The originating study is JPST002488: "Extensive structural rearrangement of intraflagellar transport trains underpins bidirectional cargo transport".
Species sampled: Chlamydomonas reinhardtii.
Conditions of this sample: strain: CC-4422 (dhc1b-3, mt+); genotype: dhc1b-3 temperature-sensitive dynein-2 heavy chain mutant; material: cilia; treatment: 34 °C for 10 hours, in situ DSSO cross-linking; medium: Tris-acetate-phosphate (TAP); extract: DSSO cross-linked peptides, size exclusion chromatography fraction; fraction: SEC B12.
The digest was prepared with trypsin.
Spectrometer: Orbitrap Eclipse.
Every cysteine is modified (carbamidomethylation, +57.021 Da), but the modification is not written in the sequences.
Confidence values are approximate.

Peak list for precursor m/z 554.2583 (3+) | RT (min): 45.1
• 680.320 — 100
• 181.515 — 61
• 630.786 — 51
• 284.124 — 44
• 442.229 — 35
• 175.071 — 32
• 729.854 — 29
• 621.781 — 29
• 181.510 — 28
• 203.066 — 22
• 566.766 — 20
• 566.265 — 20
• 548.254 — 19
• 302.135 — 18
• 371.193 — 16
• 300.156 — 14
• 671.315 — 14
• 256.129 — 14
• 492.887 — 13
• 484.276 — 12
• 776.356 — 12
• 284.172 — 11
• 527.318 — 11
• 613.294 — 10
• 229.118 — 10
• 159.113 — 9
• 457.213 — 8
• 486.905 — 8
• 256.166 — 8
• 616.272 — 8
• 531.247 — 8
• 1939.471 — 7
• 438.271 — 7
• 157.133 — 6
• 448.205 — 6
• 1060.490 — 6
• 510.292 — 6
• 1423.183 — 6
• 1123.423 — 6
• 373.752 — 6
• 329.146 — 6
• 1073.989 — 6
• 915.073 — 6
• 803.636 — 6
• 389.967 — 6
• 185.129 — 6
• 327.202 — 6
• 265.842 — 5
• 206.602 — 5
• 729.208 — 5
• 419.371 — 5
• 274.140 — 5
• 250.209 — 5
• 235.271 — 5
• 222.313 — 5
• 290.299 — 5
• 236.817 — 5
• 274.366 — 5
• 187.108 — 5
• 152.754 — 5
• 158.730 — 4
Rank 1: DSVVEAFHYAEEHK
Posterior probability: 99%
Close rivals: none found
Formula: C74H105N19O25
Theoretical neutral mass: 1659.7529 Da
Precursor error: +0.1 ppm
Species: Chlamydomonas reinhardtii
Observed mass: 1659.753 Da
What each peak is: y11++ (680.320), y10++ (630.786), b3-H2O (284.124), a2 (175.071), y12++ (729.854), y10-H2O++ (621.781), b2 (203.066), y9++ 13C (566.766), y9++ (566.265), precursor-H2O+++ (548.254), b3 (302.135), internal-VEA (300.156), y11-H2O++ (671.315), y6 (776.356), y2 (284.172), y5 (613.294), internal-VE (229.118), internal-SV-CO (159.113), y7++ (457.213), y12+++ (486.905), y7-H2O++ (448.205), y8 (1060.490), a3 (274.140), internal-SV (187.108)